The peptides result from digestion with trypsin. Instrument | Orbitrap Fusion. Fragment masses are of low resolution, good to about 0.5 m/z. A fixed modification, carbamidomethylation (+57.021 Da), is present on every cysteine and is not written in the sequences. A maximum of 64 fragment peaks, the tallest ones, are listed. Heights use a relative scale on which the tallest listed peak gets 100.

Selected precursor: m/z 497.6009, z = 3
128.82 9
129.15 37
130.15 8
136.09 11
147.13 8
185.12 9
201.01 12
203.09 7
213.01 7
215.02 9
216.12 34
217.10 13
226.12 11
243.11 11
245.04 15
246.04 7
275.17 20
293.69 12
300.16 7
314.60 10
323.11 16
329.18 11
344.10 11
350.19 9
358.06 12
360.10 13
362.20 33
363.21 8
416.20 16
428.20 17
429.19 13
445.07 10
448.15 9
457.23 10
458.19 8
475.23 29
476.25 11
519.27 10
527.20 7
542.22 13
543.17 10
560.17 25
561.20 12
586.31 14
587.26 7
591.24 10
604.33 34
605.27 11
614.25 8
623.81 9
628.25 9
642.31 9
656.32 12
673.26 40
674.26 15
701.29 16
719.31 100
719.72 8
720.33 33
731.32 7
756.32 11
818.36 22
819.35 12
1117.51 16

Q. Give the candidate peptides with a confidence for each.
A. MNKGELVDEISKK - 0.99

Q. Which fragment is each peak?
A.
y1+ 147.13
b4++ 216.12
b2+ 246.04
y2+ 275.17
y6++ 360.10
y3+ 362.20
y3+ M+1 363.21
y4-H2O+ or y8-H2O++ 457.23
y4+ 475.23
y4+ M+1 476.25
b5-H2O+ 542.22
b5+ 560.17
b5+ M+1 561.20
y5-H2O+ 586.31
y5+ 604.33
y5+ M+1 605.27
y11++ 623.81
b6+ 673.26
b6+ M+1 674.26
y6-H2O+ 701.29
y6+ 719.31
y7+ 818.36
y7+ M+1 819.35
y10+ 1117.51

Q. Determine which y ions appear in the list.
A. y1, y2, y3, y4, y5, y6, y7, y10 and y11.

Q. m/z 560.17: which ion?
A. Identity of m/z 560.17: b5+ - the first 5 residues (MNKGE), charge 1+.

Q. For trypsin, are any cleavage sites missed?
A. Yes, 2; the enzyme did not cut after K3 and K12.